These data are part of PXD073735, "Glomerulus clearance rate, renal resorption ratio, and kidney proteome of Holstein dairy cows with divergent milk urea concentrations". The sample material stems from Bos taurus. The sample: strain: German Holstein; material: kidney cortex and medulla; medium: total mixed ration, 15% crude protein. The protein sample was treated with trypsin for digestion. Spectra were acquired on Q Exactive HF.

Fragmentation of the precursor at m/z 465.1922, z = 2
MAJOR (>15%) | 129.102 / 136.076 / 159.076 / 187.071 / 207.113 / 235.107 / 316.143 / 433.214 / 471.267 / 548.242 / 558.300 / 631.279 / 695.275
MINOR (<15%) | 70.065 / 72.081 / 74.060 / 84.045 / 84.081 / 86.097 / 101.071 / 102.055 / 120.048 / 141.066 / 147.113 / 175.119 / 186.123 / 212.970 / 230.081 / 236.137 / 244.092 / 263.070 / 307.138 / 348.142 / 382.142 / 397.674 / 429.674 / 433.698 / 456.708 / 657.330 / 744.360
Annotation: 175.119 = y1 | 433.214 = y4 | 548.242 = y5 | 695.275 = y6 | 348.142 = y6++ | 429.674 = y7++ | 235.107 = b2 | 382.142 = b3 | 631.279 = y6-CH4SO | 316.143 = y6-CH4SO++ | 397.674 = y7-CH4SO++ | 207.113 = a2 | 263.070 = int(M(ox)D) | 136.076 = imm. Y
Sequences that fit:
1. AYM(ox)DGSNR - 99%
Mods: oxidation on M3
Explained intensity: 63%
Cleavages seen: 5 of 7
Probably mixed in: GEGESPQAR, charge 2, m/z 465.72; its peaks: 187.071 = b2 | 244.092 = b3 | 471.267 = y4 | 558.300 = y5 | 744.360 = y7